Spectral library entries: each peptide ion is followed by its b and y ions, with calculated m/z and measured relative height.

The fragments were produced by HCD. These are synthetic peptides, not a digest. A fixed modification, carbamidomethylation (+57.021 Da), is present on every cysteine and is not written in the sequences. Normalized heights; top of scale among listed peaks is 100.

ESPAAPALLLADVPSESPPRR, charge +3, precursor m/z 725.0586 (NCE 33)
859.483:100 "y16++"
895.002:19 "y17++"
512.780:19 "y9++"
930.521:16 "y18++"
662.354:14 "y12++"
718.896:14 "y13++"
979.047:11 "y19++"
775.438:11 "y14++"
175.119:11 "y1"
810.957:8 "y15++"
925.485:8 "y8"
1024.553:7 "y9"
612.358:7 "y5"
217.082:5 "b2"
605.812:5 "y11++"
456.209:5 "b5"
463.246:4 "y8++"
570.294:4 "y10++"
385.172:2 "b4"

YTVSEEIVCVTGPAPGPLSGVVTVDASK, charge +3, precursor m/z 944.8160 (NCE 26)
663.867:100 "y14++"
1326.726:53 "y14"
776.422:16 "y17++"
1172.652:14 "y12"
962.515:13 "y10"
586.830:13 "y12++"
875.483:12 "y9"
826.946:11 "y18++"
747.912:9 "y16++"
1229.674:8 "y13"
620.325:8 "y6"
822.388:8 "b7"
1494.816:7 "y16"
876.481:7 "y19++"
719.393:7 "y7"
921.456:7 "b8"
709.304:6 "b6"
305.182:5 "y3"
420.209:4 "y4"
956.496:4 "y20++"
699.385:4 "y15++"
234.145:4 "y2"
147.113:2 "y1"

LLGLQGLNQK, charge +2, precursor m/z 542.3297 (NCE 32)
857.484:100 "y8"
227.175:41 "b2"
559.320:39 "y5"
284.197:33 "b3"
687.378:31 "y6"
389.214:17 "y3"
147.113:15 "y1"
970.568:12 "y9"
485.788:9 "y9++"
800.462:8 "y7"
502.298:5 "y4"
275.171:5 "y2"
344.193:4 "y6++"
400.735:4 "y7++"
429.246:3 "y8++"
280.164:2 "y5++"

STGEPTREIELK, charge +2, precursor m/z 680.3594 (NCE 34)
1100.522:100 "b10"
985.568:58 "y8"
260.197:46 "y2"
147.113:43 "y1"
1213.606:23 "b11"
1171.632:23 "y10"
493.287:20 "y8++"
189.087:19 "b2"
858.395:15 "b8"
971.479:14 "b9"
586.320:12 "y10++"
375.151:7 "b4"
246.108:7 "b3"
389.239:5 "y3"
636.843:5 "y11++"
502.324:4 "y4"
550.765:3 "b10++"
729.353:3 "b7"
888.515:3 "y7"
631.366:3 "y5"
486.243:3 "b9++"
429.701:3 "b8++"
787.467:2 "y6"
1114.610:1 "y9"
557.809:1 "y9++"
365.180:1 "b7++"

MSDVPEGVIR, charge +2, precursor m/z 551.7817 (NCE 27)
670.388:100 "y6"
334.107:36 "b3"
971.516:16 "y9"
884.484:14 "y8"
433.175:12 "b4"
219.080:8 "b2"
335.698:8 "y6++"
769.457:7 "y7"
444.293:3 "y4"
175.119:3 "y1"
385.232:3 "y7++"
573.336:2 "y5"
442.745:2 "y8++"